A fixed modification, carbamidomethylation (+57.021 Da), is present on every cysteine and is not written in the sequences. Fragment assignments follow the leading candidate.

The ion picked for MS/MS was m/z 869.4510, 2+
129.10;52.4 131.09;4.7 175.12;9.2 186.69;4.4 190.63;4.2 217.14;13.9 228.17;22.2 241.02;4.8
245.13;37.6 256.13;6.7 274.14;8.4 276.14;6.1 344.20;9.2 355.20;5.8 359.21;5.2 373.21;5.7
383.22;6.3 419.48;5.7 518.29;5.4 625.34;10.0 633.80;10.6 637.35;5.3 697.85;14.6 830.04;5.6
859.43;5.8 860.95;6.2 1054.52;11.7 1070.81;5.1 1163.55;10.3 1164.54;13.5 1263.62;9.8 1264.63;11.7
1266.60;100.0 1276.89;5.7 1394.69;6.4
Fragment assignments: 175.12: y1 | 383.22: y3 | 625.34: y5 | 1054.52: y9 | 1266.60: y11 | 633.80: y11++ | 1394.69: y12 | 697.85: y12++ | 245.13: b2 | 344.20: b3 | 217.14: a2 | 860.95: precursor-NH3++ | 228.17: int VK | 359.21: int MVK
Best match: IMVKPDSINDLEAHR [99%]
Mods: none; Monoisotopic mass: 1736.8880 Da; Explained intensity: 58%; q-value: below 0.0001; Protein: Ribonuclease Y (rny, A0ABN3Z8I5); Position in protein: 472-486; Species: Bacillus atrophaeus; Observed mass: 1736.887 Da

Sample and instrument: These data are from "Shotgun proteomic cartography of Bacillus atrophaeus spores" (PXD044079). The material is from Bacillus atrophaeus ATCC 9372. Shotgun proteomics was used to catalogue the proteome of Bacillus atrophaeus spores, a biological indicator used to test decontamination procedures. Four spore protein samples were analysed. Sample details: strain: ATCC 9372; material: spores; extract: SDS-PAGE single band, trypsin digest. Cleaved with trypsin. Spectra were acquired on Q Exactive HF.